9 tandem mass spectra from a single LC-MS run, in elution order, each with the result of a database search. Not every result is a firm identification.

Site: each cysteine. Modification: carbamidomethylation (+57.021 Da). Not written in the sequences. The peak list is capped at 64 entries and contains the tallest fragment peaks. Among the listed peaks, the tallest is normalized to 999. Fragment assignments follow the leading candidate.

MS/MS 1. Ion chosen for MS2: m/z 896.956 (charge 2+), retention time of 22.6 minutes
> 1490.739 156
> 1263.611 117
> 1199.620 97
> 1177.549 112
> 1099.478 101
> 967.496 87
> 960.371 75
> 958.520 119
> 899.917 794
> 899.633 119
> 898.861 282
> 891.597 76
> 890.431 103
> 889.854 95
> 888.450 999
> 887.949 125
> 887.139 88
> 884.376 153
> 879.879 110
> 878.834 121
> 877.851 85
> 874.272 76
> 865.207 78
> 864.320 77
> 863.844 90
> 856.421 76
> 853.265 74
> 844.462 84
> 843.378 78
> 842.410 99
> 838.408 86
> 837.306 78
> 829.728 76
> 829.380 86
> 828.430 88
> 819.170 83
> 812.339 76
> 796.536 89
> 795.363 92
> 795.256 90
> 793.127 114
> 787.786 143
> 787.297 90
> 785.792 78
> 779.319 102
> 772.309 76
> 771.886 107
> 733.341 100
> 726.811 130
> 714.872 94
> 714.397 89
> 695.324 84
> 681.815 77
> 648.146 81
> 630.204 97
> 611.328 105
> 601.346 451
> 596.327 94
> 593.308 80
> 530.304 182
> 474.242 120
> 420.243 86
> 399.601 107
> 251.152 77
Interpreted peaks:
y4+ 530.304
y5+ 601.346
y10+ 1199.620
y13++ 771.886
y14++ 828.430
b2+ 251.152
b11+ 1263.611
b13+ 1490.739
prec-H2O++ 887.949
prec-NH3++ 888.450
Proposed peptide: HLTNQNQNLEANIQR (0.90)

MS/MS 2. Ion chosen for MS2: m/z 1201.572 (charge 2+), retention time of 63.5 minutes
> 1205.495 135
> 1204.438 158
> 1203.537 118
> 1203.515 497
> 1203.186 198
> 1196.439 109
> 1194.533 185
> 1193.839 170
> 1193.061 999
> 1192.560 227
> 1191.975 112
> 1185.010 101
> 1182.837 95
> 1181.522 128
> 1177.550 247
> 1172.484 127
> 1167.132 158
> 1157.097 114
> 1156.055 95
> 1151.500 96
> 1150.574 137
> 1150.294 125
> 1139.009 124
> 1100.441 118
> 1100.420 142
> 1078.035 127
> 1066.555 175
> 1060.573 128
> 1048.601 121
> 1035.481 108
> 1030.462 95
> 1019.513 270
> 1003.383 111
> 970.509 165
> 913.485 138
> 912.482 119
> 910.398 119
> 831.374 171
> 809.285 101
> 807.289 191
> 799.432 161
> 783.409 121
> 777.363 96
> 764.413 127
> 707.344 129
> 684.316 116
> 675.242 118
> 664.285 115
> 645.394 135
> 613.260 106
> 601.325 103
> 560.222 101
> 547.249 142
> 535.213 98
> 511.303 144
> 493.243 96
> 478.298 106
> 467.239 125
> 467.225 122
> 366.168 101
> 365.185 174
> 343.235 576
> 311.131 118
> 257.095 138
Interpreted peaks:
y3+ 343.235
y8+ 799.432
y10+ 1019.513
y18++ 912.482
y21++ 1078.035
b7+ 807.289
b10+ 1100.441
b20++ 1030.462
prec-H2O++ 1192.560
prec-NH3++ 1193.061
Proposed peptide: CSSEDLDHGVLAVGYGVANDPVK (0.90)

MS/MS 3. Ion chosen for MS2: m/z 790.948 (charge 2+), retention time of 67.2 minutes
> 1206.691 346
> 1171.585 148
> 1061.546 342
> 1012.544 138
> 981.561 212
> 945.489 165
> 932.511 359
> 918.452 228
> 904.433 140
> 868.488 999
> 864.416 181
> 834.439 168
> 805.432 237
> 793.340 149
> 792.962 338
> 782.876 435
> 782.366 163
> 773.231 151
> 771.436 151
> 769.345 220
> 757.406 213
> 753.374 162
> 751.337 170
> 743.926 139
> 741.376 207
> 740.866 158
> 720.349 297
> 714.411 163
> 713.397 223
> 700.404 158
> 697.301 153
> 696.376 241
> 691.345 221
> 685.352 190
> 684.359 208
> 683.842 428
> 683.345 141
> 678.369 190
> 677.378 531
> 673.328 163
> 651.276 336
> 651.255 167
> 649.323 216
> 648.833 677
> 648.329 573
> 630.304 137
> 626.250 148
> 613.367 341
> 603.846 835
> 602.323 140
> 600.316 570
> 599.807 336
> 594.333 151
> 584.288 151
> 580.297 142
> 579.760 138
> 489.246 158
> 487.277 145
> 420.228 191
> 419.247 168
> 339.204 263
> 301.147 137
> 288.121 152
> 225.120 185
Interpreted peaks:
y5+ 613.367
y6+ 700.404
y7+ 771.436
y8+ 868.488
y9+ 981.561
y11+ 1206.691
y11++ 603.846
y12++ 677.378
b5+ 600.316
b6+ 713.397
b6-NH3+ 696.376
int(PQL) 339.204
Proposed peptide: INFPQLPASPQQLK (0.65); else INFPQIPASPQQLK (0.30)
Probable second peptide in the scan: TDAPHEVIWDIMR [z=2] - b3+ 288.121, y3+ 419.247, b6+ 651.276, y5+ 720.349, y8+ 1061.546

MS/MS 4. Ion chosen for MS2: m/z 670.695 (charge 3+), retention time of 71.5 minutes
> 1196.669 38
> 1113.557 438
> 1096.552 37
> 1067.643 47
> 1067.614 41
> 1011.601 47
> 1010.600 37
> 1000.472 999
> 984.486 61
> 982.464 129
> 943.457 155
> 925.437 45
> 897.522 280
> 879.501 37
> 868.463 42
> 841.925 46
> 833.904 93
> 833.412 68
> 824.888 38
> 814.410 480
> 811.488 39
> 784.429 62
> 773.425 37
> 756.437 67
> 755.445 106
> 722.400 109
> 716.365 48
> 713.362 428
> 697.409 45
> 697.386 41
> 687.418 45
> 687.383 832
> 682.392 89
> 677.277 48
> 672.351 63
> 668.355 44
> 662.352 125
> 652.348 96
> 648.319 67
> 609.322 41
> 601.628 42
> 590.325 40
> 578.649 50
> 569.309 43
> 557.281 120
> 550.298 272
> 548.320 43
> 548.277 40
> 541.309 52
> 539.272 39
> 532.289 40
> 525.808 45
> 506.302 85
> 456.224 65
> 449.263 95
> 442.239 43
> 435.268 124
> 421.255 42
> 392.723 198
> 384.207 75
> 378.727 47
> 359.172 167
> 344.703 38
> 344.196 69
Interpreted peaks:
y3+ 421.255
y4+ 550.298
y5+ 713.362
y6+ 814.410
y7+ 943.457
y8+ 1000.472
y9+ 1113.557
y9++ 557.281
y11++ 662.352
b6+ 687.383
b6++ 344.196
b7+ 784.429
b7++ 392.723
b8+ 897.522
b8++ 449.263
b9+ 1010.600
b10+ 1067.614
b11+ 1196.669
y4-H2O+ 532.289
y7-H2O+ 925.437
y8-H2O+ 982.464
y9-H2O++ 548.277
b7-NH3++ 384.207
b8-H2O+ 879.501
b10-NH3++ 525.808
b11-NH3++ 590.325
a7+ 756.437
int(PFN) 359.172
int(PFNP) 456.224
int(PFNPL) 569.309
int(PFNPLL) 682.392
Proposed peptide: LSKPFNPLLGETYEFVR (0.99)

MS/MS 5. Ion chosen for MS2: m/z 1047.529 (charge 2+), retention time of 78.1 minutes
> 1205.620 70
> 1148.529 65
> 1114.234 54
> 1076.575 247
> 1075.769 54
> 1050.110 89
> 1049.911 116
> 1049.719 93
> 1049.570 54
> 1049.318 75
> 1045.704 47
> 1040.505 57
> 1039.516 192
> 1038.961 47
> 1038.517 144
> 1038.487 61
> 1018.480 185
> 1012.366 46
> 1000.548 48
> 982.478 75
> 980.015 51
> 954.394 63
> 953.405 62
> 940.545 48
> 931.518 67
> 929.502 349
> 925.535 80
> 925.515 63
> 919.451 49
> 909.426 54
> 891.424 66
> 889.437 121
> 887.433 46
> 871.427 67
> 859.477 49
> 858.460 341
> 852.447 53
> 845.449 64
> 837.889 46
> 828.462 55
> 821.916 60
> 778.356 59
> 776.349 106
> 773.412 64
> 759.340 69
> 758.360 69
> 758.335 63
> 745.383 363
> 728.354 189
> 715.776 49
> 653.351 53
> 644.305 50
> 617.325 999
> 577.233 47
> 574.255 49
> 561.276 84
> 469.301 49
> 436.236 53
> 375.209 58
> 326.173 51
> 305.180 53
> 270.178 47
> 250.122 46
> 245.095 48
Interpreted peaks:
y3+ 305.180
y6+ 617.325
y7+ 745.383
y8+ 858.460
y9+ 929.502
y10+ 1076.575
y11+ 1205.620
b7+ 776.349
b8+ 889.437
b9+ 1018.480
y7-NH3+ 728.354
b7-H2O+ 758.335
b8-H2O+ 871.427
prec-H2O++ 1038.517
Proposed peptide: VITM(+15.99)DAELEFAIQPNTTGK (0.90)

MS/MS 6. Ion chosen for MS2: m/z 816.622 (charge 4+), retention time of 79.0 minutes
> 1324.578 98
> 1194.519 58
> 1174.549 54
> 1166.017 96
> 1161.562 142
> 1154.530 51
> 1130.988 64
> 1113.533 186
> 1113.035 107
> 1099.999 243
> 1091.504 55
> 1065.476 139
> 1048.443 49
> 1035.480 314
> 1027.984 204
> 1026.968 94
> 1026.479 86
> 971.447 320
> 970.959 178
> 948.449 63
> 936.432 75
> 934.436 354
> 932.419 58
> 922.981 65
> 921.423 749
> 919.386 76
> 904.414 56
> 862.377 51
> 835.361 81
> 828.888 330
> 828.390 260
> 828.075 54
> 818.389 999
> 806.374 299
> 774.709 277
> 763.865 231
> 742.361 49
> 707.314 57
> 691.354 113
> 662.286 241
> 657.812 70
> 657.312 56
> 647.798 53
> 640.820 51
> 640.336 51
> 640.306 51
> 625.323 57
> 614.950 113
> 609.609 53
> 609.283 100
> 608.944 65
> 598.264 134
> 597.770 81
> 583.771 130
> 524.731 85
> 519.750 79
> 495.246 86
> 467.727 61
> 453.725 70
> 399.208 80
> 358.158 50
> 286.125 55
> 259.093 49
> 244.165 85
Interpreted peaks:
y2+ 244.165
y8+ 948.449
y11++ 657.312
y13++ 763.865
y14++ 828.390
y15++ 921.423
y16++ 970.959
y17++ 1035.480
y18++ 1099.999
b7+ 691.354
b8+ 806.374
b9+ 934.436
b9++ 467.727
b10+ 1065.476
b11+ 1194.519
b11++ 597.770
b12++ 662.286
y17-H2O++ 1026.479
y17-NH3++ 1026.968
y18-NH3++ 1091.504
b10-NH3+ 1048.443
b10-NH3++ 524.731
int(EE) 259.093
int(EEV) 358.158
y11++ M+1 657.812
y14++ M+1 828.888
Proposed peptide: VNHPGSVDQMEEVWENVDHLEADQFNPK (0.90)

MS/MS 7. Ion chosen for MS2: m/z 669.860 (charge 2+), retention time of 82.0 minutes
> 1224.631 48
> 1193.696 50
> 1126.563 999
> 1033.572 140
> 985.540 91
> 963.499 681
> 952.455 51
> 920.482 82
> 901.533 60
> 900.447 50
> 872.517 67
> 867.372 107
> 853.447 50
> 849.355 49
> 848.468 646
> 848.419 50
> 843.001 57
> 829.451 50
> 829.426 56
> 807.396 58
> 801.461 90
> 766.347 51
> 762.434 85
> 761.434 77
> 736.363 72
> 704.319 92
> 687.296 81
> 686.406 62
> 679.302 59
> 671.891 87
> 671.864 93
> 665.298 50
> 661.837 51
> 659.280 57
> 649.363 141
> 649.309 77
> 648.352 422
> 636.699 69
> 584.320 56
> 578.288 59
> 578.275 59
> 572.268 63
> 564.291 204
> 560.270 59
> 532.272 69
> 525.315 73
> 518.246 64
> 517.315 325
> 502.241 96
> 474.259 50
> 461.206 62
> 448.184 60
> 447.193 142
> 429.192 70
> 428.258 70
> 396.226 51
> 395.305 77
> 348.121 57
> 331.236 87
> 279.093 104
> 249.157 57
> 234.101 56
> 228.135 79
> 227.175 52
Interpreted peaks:
y3+ 331.236
y4+ 517.315
y5+ 648.352
y6+ 761.434
y7+ 848.468
y8+ 963.499
y9+ 1126.563
b5+ 578.288
b5-H2O+ 560.270
int(DSIM) 447.193
int(SIMW) 518.246
Proposed peptide: LVYDSIMWALK (0.99)

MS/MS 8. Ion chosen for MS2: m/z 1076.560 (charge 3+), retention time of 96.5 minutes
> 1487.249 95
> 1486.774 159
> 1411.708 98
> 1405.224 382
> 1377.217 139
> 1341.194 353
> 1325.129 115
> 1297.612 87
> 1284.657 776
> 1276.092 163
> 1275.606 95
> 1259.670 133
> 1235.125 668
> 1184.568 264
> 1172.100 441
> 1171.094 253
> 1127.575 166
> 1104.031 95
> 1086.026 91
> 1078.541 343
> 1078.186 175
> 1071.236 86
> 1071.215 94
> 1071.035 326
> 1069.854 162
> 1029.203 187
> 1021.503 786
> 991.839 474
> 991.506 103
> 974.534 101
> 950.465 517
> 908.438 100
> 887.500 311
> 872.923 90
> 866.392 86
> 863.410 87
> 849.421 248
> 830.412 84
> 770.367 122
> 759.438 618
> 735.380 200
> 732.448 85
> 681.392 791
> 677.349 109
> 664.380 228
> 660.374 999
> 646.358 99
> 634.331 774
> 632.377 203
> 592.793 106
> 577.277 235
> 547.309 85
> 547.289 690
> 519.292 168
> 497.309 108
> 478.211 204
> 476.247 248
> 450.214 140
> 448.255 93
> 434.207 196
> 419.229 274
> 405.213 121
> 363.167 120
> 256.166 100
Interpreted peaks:
y17++ 1071.035
y18++ 1127.575
y19++ 1171.094
y20++ 1235.125
y21++ 1284.657
y22++ 1341.194
y24++ 1405.224
y25++ 1486.774
y25+++ 991.506
y26+++ 1029.203
b3+ 256.166
b4+ 419.229
b5+ 476.247
b6+ 547.289
b7+ 660.374
b8+ 759.438
b9+ 887.500
b10+ 974.534
y10-NH3+ 1297.612
a5+ 448.255
a6+ 519.292
a7+ 632.377
int(AIYG) 405.213
Proposed peptide: AAIYGAIVQSIEIIENVEQQQQQDDLRR (0.90)

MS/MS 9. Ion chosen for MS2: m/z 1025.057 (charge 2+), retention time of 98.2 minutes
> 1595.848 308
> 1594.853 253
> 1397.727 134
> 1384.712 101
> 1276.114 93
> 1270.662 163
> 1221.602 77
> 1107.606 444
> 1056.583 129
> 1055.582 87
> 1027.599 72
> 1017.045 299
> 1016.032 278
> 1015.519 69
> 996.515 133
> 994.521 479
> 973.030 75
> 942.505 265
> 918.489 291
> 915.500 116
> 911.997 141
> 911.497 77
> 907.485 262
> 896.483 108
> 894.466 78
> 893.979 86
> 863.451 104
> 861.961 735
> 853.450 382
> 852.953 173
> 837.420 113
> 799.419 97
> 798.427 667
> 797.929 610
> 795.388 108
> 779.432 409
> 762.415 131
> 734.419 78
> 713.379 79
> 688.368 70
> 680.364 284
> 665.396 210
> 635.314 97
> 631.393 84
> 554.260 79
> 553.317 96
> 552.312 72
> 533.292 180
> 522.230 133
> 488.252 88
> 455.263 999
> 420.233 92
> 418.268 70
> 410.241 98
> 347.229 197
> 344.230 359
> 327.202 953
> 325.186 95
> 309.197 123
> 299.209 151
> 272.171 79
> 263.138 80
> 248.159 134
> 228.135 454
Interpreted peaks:
y2+ 248.159
y3+ 347.229
y8+ 907.485
y9+ 994.521
y10+ 1107.606
y12+ 1384.712
y14+ 1594.853
y14++ 797.929
y15++ 861.961
y16++ 911.497
b2+ 228.135
b3+ 327.202
b4+ 455.263
b5+ 552.312
b6+ 665.396
b7+ 779.432
b8+ 942.505
b9+ 1055.582
b11+ 1270.662
y15-H2O++ 852.953
y15-NH3++ 853.450
b3-H2O+ 309.197
b7-NH3+ 762.415
a3+ 299.209
a9+ 1027.599
prec-H2O++ 1016.032
int(VQP) 325.186
int(PLNY) 488.252
int(PLNYLS) 688.368
y14++ M+1 798.427
y16++ M+1 911.997
y14+ M+1 1595.848
Proposed peptide: NLVQPLNYLSQAFDVVTK (0.99)

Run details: Sample organism: Adineta vaga. The sample: material: whole animal soluble protein extract. Peptides were generated by digestion with trypsin. Spectra were acquired on timsTOF Pro.